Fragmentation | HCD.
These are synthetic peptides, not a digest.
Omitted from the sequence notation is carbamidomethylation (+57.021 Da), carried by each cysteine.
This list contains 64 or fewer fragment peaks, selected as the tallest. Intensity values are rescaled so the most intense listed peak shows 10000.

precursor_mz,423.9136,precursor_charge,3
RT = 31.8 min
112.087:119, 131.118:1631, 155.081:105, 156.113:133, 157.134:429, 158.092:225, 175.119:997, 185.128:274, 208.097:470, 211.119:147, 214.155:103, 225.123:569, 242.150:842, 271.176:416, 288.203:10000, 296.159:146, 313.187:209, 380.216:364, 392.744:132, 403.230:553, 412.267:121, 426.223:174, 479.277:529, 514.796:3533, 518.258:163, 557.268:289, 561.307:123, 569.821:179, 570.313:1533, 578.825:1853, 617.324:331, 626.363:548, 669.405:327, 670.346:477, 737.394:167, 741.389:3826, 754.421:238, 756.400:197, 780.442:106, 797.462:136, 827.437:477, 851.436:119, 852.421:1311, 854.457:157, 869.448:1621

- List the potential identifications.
  LQALARVDDLR
Probability: 99%

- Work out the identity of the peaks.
  175.119	y1
288.203	y2
403.230	y3
518.258	y4
617.324	y5
479.277	y8++
514.796	y9++
578.825	y10++
242.150	b2
313.187	b3
158.092	y1-NH3
271.176	y2-NH3
756.400	y6-NH3
827.437	y7-NH3
569.821	y10-H2O++
570.313	y10-NH3++
225.123	b2-NH3
296.159	b3-NH3
214.155	a2
157.134	int(AL-CO)
185.128	int(AL)
412.267	int(ALAR)
112.087	imm R-NH3

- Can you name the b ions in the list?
  b2 and b3.